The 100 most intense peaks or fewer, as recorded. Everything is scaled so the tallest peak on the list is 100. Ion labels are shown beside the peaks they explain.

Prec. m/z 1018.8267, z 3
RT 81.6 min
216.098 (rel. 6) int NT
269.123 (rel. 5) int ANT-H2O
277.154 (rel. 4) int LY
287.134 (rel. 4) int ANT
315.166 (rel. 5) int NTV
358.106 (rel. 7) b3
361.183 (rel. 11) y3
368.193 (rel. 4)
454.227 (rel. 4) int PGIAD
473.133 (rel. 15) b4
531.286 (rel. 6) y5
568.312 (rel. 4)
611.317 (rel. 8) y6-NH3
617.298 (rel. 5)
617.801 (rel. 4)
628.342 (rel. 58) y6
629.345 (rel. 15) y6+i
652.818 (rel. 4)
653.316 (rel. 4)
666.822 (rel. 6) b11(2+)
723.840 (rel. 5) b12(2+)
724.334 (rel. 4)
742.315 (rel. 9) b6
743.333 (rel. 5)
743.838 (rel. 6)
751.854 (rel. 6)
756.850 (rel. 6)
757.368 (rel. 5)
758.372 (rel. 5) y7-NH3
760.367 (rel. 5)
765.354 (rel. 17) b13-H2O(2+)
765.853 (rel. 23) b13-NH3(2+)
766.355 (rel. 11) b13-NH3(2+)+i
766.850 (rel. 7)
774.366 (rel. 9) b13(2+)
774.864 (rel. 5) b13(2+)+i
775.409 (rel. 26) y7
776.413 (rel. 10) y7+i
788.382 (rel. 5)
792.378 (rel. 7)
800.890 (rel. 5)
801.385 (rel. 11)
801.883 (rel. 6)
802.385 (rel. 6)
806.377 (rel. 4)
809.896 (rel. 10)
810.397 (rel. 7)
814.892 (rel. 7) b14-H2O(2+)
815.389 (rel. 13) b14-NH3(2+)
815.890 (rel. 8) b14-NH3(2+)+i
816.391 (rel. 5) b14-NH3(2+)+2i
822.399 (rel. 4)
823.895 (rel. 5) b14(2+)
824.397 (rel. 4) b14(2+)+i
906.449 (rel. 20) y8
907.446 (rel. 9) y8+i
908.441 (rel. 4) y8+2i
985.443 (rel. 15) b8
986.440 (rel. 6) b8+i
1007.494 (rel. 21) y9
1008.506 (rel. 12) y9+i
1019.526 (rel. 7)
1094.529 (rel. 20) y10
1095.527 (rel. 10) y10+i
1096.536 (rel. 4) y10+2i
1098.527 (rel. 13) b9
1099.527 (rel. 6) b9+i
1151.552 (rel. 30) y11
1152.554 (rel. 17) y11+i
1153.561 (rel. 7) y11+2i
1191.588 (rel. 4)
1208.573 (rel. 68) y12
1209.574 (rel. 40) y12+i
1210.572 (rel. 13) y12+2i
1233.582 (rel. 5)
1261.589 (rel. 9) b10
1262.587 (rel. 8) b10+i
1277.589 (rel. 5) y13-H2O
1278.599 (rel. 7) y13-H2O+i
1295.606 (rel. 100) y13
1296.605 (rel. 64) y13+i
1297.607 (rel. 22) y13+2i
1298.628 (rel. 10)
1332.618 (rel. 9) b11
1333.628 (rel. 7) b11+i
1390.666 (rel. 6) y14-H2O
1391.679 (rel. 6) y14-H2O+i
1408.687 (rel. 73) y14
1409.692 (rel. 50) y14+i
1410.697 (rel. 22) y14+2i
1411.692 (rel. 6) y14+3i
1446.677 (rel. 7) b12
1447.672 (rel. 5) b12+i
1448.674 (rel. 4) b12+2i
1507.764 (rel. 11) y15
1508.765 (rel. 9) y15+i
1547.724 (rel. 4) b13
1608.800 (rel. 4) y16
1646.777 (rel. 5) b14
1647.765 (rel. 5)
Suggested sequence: C[Pyro-carbamidomethyl]DVDIRKDLYANTVLSGGSTMFPGIADR
How sure: favoured
Other contenders: none in contention
Precursor neutral mass: 3053.458 Da

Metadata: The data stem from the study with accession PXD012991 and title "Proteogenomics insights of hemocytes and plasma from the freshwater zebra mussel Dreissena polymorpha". The sample was sourced from Dreissena polymorpha. Protease for the digest: trypsin. The instrument used was Q Exactive.